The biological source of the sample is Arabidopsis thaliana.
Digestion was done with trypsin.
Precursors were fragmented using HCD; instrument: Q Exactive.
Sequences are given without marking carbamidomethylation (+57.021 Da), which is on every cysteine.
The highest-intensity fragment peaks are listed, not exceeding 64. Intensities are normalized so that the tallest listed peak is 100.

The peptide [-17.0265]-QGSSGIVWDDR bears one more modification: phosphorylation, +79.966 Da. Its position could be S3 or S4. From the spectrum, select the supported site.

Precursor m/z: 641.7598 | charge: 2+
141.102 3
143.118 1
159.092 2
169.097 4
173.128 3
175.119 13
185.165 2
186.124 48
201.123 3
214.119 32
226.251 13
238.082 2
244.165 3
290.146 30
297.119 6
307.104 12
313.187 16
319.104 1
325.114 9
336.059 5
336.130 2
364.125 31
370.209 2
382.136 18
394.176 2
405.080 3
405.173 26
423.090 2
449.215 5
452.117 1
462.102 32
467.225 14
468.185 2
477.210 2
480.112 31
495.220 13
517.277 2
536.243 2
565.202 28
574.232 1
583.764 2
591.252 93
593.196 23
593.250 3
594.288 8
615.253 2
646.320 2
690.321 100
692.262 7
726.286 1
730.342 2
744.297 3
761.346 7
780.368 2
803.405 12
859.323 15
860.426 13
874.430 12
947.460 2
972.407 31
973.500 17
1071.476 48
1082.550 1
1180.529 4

The residue carrying it is S3: [-17.0265]-QGS[+79.9663]SGIVWDDR. The ions b3 at 336.059 and y8 at 947.460 fit S3 and not S4.

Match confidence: very strong, 99%
Ion assignments: 159.092 [imm W]; 175.119 [y1]; 238.082 [b3-H3PO4]; 290.146 [y2]; 325.114 [b4-H3PO4]; 336.059 [b3]; 382.136 [b5-H3PO4]; 405.080 [b4-H2O]; 405.173 [y3]; 423.090 [b4]; 452.117 [a5]; 462.102 [b5-H2O]; 480.112 [b5]; 495.220 [b6-H3PO4]; 565.202 [a6]; 591.252 [y4]; 593.196 [b6]; 594.288 [b7-H3PO4]; 690.321 [y5]; 692.262 [b7]; 780.368 [b8-H3PO4]; 803.405 [y6]; 860.426 [y7]; 947.460 [y8]